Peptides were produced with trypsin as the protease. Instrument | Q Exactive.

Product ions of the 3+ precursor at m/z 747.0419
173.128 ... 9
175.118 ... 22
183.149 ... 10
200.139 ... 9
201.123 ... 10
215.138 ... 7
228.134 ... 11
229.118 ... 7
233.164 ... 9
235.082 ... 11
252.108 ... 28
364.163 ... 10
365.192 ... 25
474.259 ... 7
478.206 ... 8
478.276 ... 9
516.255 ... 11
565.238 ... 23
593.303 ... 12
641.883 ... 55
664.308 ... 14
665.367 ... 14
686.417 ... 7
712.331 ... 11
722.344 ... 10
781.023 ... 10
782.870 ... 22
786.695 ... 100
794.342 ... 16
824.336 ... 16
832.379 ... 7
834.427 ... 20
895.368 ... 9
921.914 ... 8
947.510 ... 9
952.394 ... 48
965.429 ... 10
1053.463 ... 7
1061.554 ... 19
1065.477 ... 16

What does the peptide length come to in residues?
21 amino acid residues.

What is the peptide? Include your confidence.
#1 VPHVAMQALNLLGAC(cam)VSNC(cam)GK, probability 0.99

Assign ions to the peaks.
y9: 952.394
y5: 565.238
b8: 834.427
b10: 1061.554
y7: 824.336
y10: 1065.477
y6: 664.308
y3: 364.163
b9: 947.510
y8: 895.368
y4: 478.206
b9^2: 474.259

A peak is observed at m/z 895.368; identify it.
The signal at m/z 895.368 is annotated y8: the last 8 residues (ACVSNCGK), charge 1+.

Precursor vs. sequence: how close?
Calculated m/z: 747.0430; error: -1.5 ppm.

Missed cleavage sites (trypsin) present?
The peptide contains none.

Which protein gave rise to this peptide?
Signal transducing adaptor molecule (SH3 domain and ITAM motif) 2 (STAM2, A0A671X2I0), residues 66 to 86.